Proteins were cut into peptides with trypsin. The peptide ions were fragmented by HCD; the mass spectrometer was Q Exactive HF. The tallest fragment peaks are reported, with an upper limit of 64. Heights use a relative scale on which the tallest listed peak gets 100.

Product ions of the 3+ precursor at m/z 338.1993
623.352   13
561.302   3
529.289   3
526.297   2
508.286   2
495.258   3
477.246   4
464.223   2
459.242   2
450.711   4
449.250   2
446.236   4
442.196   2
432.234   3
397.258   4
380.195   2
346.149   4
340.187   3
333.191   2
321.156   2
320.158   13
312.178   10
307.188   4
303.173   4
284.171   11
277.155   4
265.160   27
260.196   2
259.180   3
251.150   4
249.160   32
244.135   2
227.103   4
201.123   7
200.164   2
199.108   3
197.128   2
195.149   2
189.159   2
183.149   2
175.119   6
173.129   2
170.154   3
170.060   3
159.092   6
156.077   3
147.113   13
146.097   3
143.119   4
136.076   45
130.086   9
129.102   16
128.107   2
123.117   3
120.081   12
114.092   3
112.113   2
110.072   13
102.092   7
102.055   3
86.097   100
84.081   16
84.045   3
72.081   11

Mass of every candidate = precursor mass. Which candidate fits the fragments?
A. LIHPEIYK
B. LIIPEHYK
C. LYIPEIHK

Answer: C
Number of matched b and y ions: 1 for A, 1 for B and 7 for C.

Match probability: 0.99
Labelled peaks: y1 at 147.113, y2 at 284.171, y3 at 397.258, y4 at 526.297, y5 at 623.352, y5(2+) at 312.178, b2 at 277.155, y1-H2O at 129.102, y1-NH3 at 130.086, y4-H2O at 508.286, y5-H2O(2+) at 303.173, a2 at 249.160, int PE-CO at 199.108, int PE at 227.103, int IH at 251.150, int IPE at 340.187, int EIH at 380.195, int PEIH at 477.246, imm(E-H2O) at 84.045, imm(K-NH3) at 84.081, imm(L/I) at 86.097, imm(E) at 102.055, imm(H) at 110.072, imm(Y) at 136.076